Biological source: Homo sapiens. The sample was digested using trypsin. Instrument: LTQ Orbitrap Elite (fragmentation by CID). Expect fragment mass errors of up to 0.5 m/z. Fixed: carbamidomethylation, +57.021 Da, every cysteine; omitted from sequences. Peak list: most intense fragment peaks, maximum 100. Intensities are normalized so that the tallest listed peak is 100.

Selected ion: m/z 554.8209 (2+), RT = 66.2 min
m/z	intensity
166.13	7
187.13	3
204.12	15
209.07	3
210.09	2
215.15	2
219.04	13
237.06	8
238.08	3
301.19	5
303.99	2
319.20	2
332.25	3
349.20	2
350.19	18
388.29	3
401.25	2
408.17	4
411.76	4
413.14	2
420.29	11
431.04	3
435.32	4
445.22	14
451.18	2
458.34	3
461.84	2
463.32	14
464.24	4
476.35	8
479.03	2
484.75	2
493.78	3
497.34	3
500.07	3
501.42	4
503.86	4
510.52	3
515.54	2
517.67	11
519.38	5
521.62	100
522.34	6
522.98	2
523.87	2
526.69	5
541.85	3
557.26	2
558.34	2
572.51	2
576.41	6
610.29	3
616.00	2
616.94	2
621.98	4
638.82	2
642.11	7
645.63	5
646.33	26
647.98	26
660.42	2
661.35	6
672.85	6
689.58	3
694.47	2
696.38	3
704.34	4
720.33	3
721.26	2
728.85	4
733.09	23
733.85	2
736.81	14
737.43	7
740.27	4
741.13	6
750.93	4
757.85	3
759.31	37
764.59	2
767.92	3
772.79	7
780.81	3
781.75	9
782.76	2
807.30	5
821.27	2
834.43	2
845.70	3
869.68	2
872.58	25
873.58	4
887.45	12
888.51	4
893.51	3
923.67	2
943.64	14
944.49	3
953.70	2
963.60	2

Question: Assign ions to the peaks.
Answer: y2 = 204.12 | y3 = 319.20 | y4 = 420.29 | y6 = 646.33 | y7 = 759.31 | y8 = 872.58 | y9 = 943.64 | b1 = 166.13 | b2 = 237.06 | b3 = 350.19 | b4 = 463.32 | b5 = 576.41 | b6 = 689.58 | y2-NH3 = 187.13 | y3-H2O = 301.19 | b2-H2O = 219.04 | b3-H2O = 332.25 | b4-H2O = 445.22 | b8-H2O = 887.45 | a2 = 209.07 | a4 = 435.32 | b4 M+1 = 464.24 | y8 M+1 = 873.58 | b8-H2O M+1 = 888.51

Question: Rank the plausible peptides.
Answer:
#1 [+27.9949]-HAIILLTDGK, 85%
#2 something else, 15%